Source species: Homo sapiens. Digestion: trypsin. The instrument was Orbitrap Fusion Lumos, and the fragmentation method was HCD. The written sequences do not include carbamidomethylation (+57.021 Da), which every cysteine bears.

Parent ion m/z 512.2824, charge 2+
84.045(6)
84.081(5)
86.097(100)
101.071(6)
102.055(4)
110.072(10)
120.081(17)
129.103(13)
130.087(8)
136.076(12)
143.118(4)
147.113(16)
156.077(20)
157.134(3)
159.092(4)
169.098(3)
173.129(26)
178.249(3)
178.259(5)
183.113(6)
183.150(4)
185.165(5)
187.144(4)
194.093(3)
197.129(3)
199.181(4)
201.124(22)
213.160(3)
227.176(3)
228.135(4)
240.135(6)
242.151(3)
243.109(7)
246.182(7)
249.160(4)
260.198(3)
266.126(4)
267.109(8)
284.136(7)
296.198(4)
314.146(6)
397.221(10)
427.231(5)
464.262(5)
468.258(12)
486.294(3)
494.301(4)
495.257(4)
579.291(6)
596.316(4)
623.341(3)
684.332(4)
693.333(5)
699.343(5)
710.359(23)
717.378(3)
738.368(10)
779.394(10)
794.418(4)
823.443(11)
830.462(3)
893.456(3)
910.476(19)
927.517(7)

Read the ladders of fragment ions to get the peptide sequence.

The uncharged mass of the precursor at m/z 512.2824 (2+) is 1022.550 Da.

Here is the y series, read from the C-terminus and starting from water plus a proton (19.018):
y1 156.077: +137.059 = H
y2 284.136: +128.059 = Q
y3 397.221: +113.085 = L/I
y4 468.258: +71.037 = A
y5 596.316: +128.058 = Q
y6 710.359: +114.043 = N
y7 823.443: +113.084 = L/I
y8 910.476: +87.033 = S
From: last y ion; to: whole peptide (MH+); difference: 113.08 = L/I

The matching sequence is ISINQALQH, which has a calculated mass of 1022.551 Da. The ladders do not distinguish L from I.

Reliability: almost certain
Annotation:
84.045  Q-NH3 immonium
86.097  L/I immonium
101.071  Q immonium
110.072  H immonium
156.077  y1
173.129  a2
183.113  b2-H2O
201.124  b2
228.135  internal-IN
242.151  internal-LQ
243.109  internal-NQ
266.126  y2-H2O
267.109  y2-NH3
284.136  y2
296.198  b3-H2O
314.146  internal-NQA
397.221  y3
427.231  internal-INQA
468.258  y4
579.291  y5-NH3
596.316  y5
693.333  y6-NH3
710.359  y6
823.443  y7
893.456  y8-NH3
910.476  y8